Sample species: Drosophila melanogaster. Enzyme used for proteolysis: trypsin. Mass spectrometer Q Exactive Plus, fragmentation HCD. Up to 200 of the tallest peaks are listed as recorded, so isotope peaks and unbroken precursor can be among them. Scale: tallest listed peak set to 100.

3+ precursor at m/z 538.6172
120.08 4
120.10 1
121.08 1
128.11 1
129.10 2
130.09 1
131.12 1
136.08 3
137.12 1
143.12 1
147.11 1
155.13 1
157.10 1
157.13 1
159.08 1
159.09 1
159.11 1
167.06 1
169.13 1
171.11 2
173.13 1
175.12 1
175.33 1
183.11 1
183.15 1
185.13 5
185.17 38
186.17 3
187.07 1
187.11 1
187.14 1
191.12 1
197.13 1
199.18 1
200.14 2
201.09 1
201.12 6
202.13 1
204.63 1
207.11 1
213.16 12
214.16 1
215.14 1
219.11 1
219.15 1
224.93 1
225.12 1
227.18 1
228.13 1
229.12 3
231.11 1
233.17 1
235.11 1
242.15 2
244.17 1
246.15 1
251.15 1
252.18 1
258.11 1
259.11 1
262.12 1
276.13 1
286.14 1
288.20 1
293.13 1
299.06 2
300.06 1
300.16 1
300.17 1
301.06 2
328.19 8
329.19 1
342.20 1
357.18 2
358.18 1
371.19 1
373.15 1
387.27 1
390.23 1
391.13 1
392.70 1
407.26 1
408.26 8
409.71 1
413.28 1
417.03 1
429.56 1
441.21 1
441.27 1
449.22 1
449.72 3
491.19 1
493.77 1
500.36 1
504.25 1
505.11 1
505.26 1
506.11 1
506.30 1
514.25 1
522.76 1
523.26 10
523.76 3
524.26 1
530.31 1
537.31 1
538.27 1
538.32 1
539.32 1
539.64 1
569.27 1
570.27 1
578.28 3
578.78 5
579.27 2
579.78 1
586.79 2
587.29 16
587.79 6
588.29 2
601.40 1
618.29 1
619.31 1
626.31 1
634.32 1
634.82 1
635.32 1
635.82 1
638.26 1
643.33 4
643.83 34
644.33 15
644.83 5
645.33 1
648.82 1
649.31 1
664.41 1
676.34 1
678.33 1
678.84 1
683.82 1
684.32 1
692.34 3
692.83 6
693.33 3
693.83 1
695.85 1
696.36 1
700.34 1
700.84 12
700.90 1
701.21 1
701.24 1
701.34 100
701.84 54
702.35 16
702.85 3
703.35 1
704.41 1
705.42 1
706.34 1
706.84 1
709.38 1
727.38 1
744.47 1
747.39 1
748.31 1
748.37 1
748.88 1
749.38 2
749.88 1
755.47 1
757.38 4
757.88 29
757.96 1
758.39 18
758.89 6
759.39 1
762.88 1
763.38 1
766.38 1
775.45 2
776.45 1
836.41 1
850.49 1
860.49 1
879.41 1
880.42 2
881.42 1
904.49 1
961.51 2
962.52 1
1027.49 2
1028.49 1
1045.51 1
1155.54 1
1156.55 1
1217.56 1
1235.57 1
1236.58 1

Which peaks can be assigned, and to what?
185.13 y1 | 408.26 y3 | 204.63 y3²⁺ | 392.70 y6²⁺ | 449.72 y7²⁺ | 1045.51 y8 | 523.26 y8²⁺ | 587.29 y9²⁺ | 643.83 y10²⁺ | 429.56 y10³⁺ | 701.34 y11²⁺ | 757.88 y12²⁺ | 213.16 b2 | 328.19 b3 | 441.27 b4 | 441.21 y7-NH3²⁺ | 514.25 y8-H2O²⁺ | 578.28 y9-H2O²⁺ | 578.78 y9-NH3²⁺ | 634.82 y10-H2O²⁺ | 635.32 y10-NH3²⁺ | 692.34 y11-H2O²⁺ | 692.83 y11-NH3²⁺ | 748.88 y12-H2O²⁺ | 749.38 y12-NH3²⁺ | 185.17 a2 | 413.28 a4 | 201.12 int(LD-CO) | 229.12 int(LD) | 242.15 int(IQ) | 262.12 int(FN) | 276.13 int(QF) | 342.20 int(LDI) | 357.18 int(DIQ) | 491.19 int(NFND) | 504.25 int(DIQF) | 120.08 Imm-F | 121.08 Imm-F+i | 186.17 a2+i | 202.13 int(LD-CO)+i | 214.16 b2+i | 329.19 b3+i | 358.18 int(DIQ)+i | 523.76 y8²⁺+i | 524.26 y8²⁺+2i | 579.27 y9-NH3²⁺+i | 579.78 y9-NH3²⁺+2i | 587.79 y9²⁺+i | 588.29 y9²⁺+2i | 635.82 y10-NH3²⁺+i | 644.33 y10²⁺+i | 644.83 y10²⁺+2i | 645.33 y10²⁺+3i | 693.33 y11-NH3²⁺+i | 693.83 y11-NH3²⁺+2i | 701.84 y11²⁺+i | 702.35 y11²⁺+2i | 702.85 y11²⁺+3i | 749.88 y12-NH3²⁺+i | 758.39 y12²⁺+i | 758.89 y12²⁺+2i | 759.39 y12²⁺+3i

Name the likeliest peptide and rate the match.
- VLDIQFNFNDGR[Label:13C(6)15N(4)]R[Label:13C(6)15N(4)] (99%)